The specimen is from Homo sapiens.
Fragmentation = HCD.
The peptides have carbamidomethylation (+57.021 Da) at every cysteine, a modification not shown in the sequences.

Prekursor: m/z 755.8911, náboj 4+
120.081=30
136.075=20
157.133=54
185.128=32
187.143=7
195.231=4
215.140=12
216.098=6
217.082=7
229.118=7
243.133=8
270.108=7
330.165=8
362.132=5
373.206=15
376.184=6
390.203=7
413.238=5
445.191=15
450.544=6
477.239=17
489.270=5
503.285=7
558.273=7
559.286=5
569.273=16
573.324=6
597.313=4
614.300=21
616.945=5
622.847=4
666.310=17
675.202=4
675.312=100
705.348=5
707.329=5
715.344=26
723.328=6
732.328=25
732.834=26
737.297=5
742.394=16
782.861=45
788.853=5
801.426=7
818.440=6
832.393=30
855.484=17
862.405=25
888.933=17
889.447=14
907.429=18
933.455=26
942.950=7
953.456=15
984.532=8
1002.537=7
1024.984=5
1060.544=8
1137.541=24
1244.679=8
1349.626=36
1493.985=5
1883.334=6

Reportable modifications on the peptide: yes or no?
No modification to report.

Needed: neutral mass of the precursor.
Using (m/z − 1.00728) × 4, the mass is 3019.535 Da.

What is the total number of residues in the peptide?
Residue count: 27.

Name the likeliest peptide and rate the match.
AILDTLDIFLEIVTNPDGFAFTHSTNR
Certainty: 0.99
Other contenders: nothing close

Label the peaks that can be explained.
[(120.081, "imm. F"), (157.133, "a2"), (185.128, "b2"), (187.143, "int(TL-CO)"), (215.140, "int(TL)"), (216.098, "int(TN)"), (217.082, "int(DT)"), (229.118, "int(LD)"), (243.133, "int(LE)"), (270.108, "int(PDG)"), (330.165, "int(LDT)"), (376.184, "int(DIF)"), (390.203, "y3"), (413.238, "b4"), (445.191, "int(DTLD)"), (450.544, "y12^3+"), (477.239, "y4"), (489.270, "int(LDIF)"), (503.285, "int(IFLE)"), (569.273, "y10^2+"), (614.300, "y5"), (666.310, "y12-H2O^2+"), (675.312, "y12^2+"), (715.344, "y6"), (723.328, "y13-H2O^2+"), (732.328, "y13^2+"), (732.834, "y13^2+ iso1"), (742.394, "b7"), (782.861, "y14^2+"), (832.393, "y15^2+"), (855.484, "b8"), (862.405, "y7"), (888.933, "y16^2+"), (933.455, "y8"), (953.456, "y17^2+"), (984.532, "b9-H2O"), (1002.537, "b9"), (1137.541, "y10"), (1244.679, "b11"), (1349.626, "y12")]